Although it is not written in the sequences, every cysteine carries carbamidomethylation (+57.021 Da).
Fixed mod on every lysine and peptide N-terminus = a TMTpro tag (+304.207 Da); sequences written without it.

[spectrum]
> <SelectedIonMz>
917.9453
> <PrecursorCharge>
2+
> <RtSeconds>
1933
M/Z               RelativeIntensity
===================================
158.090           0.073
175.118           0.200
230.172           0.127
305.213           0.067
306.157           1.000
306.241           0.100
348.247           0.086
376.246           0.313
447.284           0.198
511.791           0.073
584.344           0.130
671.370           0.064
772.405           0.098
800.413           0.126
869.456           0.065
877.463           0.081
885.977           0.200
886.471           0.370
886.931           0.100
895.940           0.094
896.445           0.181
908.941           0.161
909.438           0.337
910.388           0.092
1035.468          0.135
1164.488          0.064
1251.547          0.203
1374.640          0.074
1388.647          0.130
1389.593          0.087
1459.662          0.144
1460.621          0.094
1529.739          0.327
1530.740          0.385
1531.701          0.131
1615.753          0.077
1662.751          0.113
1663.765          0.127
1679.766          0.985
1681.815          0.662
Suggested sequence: AAHSEGNTTAGLDMR
How sure: 99%
Competing matches: -
PTMs: only the fixed ones | Formula: C68[13C]7H124N22[15N]2O27S | Mass error: -11.1 ppm | Explained intensity: 48% | Bond coverage: 7 of 14 | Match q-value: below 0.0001 | Protein's organism: Homo sapiens | Neutral mass: 1833.876 Da | Order taken from the database: G6-D13
Peak assignments:
306.16 y2+
1530.74 b13+ isotope
909.44 p-NH3++
1529.74 b13+
376.25 b1+
1251.55 y12+
175.12 y1+
447.28 b2+
908.94 p-H2O++
1459.66 y14+
1035.47 y10+
584.34 b3+
800.41 b5+
158.09 y1-NH3+
305.21 whole tag
671.37 b4+

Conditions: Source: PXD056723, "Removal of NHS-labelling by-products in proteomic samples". Species in the dataset: Homo sapiens and Bos taurus. The sample: strain: Expi293; material: cell line tryptic peptides; treatment: Tris quench. Enzyme: trypsin. MS/MS on Orbitrap Ascend, fragmentation by HCD.